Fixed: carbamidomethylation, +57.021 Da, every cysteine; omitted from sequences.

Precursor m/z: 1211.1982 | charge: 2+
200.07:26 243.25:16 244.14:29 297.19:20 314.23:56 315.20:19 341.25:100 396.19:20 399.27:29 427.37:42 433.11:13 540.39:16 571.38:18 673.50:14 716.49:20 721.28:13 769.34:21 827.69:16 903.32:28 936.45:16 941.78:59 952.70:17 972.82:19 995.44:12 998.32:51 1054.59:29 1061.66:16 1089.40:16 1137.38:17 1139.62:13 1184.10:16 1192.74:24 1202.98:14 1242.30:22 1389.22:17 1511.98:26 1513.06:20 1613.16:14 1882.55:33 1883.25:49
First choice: EALILPTATPPRPIPSLGQQPPK
Reliability: 90%
Molecular formula: C111H185N29O31
Monoisotopic mass: 2420.3791 Da
Mass error: +1.1 ppm
Cleavages seen: 7 of 22
Protein: Uncharacterized protein (TGME49_209490, S8F8V2)
Location: 178-200
Observed mass: 2420.382 Da
Order not fixed by the main ion series: E1-L3, P6-A8, P10-Q20, P22-K23
Ions assigned: {"y2": 244.14, "y3": 341.25, "y14": 1511.98, "y15": 1613.16, "y18^2+": 941.78, "y19^2+": 998.32, "y20^2+": 1054.59, "b3": 314.23, "b4": 427.37, "b5": 540.39, "b3-17": 297.19, "a4": 399.27, "y14 13C": 1513.06}

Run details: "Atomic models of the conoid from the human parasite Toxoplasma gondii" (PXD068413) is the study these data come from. The sample was sourced from Toxoplasma gondii. Cryo-EM structures of the Toxoplasma gondii conoid complexes were determined and conoid proteins identified. Proteomics of isolated conoid preparations (gel-separated, pooled sections) supported protein identification; a single run is deposited. The digesting enzyme was trypsin. These spectra were measured on Orbitrap Eclipse. Fragment m/z values are accurate only to about 0.5.